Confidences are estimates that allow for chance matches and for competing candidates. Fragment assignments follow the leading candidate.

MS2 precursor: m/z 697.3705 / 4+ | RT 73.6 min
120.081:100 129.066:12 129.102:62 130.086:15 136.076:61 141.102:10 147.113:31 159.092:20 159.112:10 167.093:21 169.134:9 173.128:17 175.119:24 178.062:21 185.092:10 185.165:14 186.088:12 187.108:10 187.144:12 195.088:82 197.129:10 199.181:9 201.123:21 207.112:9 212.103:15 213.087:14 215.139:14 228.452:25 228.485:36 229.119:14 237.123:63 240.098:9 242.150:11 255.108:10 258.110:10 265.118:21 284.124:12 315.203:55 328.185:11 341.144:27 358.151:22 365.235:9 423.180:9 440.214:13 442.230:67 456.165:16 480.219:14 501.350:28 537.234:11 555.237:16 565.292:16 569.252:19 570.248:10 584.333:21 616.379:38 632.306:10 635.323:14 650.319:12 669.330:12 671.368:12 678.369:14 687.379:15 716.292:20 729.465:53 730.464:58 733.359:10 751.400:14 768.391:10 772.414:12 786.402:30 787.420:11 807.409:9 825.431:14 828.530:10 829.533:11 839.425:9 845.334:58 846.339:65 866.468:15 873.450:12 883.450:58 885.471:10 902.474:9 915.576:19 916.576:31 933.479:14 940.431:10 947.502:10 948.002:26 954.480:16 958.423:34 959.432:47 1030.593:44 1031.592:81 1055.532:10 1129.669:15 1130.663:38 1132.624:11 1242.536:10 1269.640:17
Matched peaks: 147.113 -> y1 +K | 315.203 -> y3 +PA | 671.368 -> y6 +ENI | 786.402 -> y7 +D | 883.450 -> y8 +P | 442.230 -> y8(2+) | 954.480 -> y9 +A | 1055.532 -> y10 +T | 265.118 -> b2 +TY | 537.234 -> b5 +NAS | 650.319 -> b6 +I | 866.468 -> b15(2+) | 129.102 -> y1-H2O | 130.086 -> y1-NH3 | 201.123 -> y2-NH3 | 768.391 -> y7-H2O | 825.431 -> y15-NH3(2+) | 632.306 -> b6-H2O | 733.359 -> b7-H2O | 237.123 -> a2 | 284.124 -> APD internal | 569.252 -> PDENI internal | 136.076 -> immonium Y
Suggested sequence: TYNASITLQQQLKELTAPDENIPAK
Posterior probability: 90%
Formula: C122H200N32O42
Calculated monoisotopic mass: 2785.4498 Da
Precursor error: +1.1 ppm
Cleavages seen: 10 of 24
Source protein: DNA topoisomerase 1 (TOP1, P11387)
Position in protein: 591-615
Precursor neutral mass: 2785.453 Da
Stretches of unproven order: T1-Y2, N3-S5, T7-L15, E20-I22, P23-A24
Probably co-isolated: GHYTEGAELVDSVLDVVRK, 3+, precursor 696.36. Ions: 195.088 -> b2 | 358.151 -> b3 | 501.350 -> y4 | 616.379 -> y5 | 729.465 -> y6 | 828.530 -> y7 | 958.423 -> b9 | 1030.593 -> y9

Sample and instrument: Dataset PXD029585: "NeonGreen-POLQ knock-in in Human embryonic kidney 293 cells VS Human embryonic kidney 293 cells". The sample was taken from Homo sapiens. Experimental condition: strain: HEK-293T; material: nuclear extract; extract: mNeonGreen-Trap immunoprecipitation. Protein cleavage by trypsin. Fragment spectra were generated by HCD and measured on Orbitrap Exploris 480.